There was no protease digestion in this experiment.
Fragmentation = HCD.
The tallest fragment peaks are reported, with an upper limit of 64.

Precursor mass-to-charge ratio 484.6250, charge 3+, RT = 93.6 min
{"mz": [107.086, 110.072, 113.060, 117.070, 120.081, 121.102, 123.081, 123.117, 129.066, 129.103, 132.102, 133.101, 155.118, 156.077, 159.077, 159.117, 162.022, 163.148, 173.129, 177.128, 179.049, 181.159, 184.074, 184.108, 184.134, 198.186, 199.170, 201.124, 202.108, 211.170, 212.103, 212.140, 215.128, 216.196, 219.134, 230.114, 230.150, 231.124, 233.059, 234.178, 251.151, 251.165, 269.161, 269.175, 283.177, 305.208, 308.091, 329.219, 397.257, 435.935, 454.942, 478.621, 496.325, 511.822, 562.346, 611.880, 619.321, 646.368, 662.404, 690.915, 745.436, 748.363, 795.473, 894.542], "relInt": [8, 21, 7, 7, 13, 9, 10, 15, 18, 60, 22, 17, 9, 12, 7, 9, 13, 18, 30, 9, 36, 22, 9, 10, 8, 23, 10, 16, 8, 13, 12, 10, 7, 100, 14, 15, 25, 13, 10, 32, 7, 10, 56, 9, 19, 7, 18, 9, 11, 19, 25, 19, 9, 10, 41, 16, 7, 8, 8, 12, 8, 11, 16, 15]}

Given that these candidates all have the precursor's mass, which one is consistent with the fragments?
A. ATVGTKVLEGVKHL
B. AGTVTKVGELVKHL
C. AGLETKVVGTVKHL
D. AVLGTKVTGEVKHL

Answer: B
b and y ions matched to peaks: 9 for A, 14 for B, 7 for C and 5 for D.

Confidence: confident, 99%
Ions assigned:
ion	m/z
y1	132.102
y2	269.161
y3	397.257
y4	496.325
y5²⁺	305.208
y7	795.473
y8	894.542
y9²⁺	511.822
y10²⁺	562.346
y11²⁺	611.880
y12²⁺	662.404
y13²⁺	690.915
b2	129.066
b3	230.114
y2-H2O	251.151
b3-H2O	212.103
precursor-H2O³⁺	478.621
int. VTK	329.219
immonium H	110.072